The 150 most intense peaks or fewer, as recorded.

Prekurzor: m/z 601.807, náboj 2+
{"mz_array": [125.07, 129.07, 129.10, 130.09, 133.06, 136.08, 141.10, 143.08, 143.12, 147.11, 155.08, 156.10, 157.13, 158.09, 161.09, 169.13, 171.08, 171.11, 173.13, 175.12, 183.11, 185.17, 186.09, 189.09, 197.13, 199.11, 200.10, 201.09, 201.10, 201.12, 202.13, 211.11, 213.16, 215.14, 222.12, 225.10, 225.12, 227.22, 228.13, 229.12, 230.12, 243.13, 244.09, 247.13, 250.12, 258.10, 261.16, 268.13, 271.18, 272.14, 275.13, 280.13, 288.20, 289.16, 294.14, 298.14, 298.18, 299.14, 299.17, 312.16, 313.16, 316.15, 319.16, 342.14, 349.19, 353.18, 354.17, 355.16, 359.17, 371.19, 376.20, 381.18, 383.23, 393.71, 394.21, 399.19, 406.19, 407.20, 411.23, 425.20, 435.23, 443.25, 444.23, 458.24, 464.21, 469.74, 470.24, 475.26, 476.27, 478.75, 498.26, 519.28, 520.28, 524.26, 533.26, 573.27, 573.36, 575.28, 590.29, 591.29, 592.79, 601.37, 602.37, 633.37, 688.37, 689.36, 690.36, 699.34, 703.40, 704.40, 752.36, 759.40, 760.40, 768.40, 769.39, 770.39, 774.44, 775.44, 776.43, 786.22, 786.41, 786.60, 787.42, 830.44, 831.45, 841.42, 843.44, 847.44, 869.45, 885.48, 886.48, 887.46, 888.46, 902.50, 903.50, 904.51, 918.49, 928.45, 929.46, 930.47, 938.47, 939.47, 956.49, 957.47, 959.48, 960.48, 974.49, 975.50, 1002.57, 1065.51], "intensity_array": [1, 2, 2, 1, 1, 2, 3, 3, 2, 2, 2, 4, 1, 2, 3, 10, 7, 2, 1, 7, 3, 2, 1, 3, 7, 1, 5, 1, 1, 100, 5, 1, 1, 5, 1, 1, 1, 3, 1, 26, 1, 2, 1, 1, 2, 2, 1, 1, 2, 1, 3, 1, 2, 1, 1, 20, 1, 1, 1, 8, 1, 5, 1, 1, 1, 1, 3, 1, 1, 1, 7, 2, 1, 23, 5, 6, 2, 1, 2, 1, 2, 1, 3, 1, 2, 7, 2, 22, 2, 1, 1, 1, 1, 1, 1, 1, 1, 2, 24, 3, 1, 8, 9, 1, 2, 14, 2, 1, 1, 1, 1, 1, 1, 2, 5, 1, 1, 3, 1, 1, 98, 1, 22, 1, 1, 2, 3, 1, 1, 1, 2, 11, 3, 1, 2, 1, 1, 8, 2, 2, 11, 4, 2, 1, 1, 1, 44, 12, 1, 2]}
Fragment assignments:
y1-NH3: 158.09
internal-ST-CO: 161.09
internal-PV-CO: 169.13
internal-ST-H2O: 171.08
internal-TP-CO: 171.11
y1: 175.12
internal-ST: 189.09
internal-PV: 197.13
internal-TP: 199.11
a2: 201.12
a2 iso1: 202.13
b2-H2O: 211.11
b2: 229.12
b2 iso1: 230.12
y2-NH3: 272.14
y2: 289.16
b3-H2O: 298.14
internal-TPV: 298.18
b3-H2O iso1: 299.14
internal-PVD: 312.16
internal-PVD iso1: 313.16
b3: 316.15
y3-NH3: 359.17
y3: 376.20
y7^2: 393.71
y7^2 iso1: 394.21
b4-H2O: 399.19
internal-PVDV: 411.23
y8-H2O^2: 435.23
y8^2: 444.23
y4-NH3: 458.24
y4: 475.26
y4 iso1: 476.27
y9-H2O^2: 478.75
internal-PVDVS: 498.26
y5-NH3: 573.27
y5: 590.29
y5 iso1: 591.29
y6: 689.36
y6 iso1: 690.36
y7-H2O: 768.40
y7-NH3: 769.39
y7-NH3 iso1: 770.39
y7: 786.41
y7 iso1: 787.42
y8-H2O: 869.45
y8: 887.46
y8 iso1: 888.46
y9-H2O: 956.49
y9-NH3: 957.47
y9: 974.49
y9 iso1: 975.50
Candidate: DISTPVDVSNR
Probability: 99%
Modified residues: none | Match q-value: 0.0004

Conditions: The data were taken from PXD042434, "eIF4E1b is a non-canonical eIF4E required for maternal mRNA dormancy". This one is from Danio rerio. The digest was prepared with trypsin. Fragmentation technique: HCD.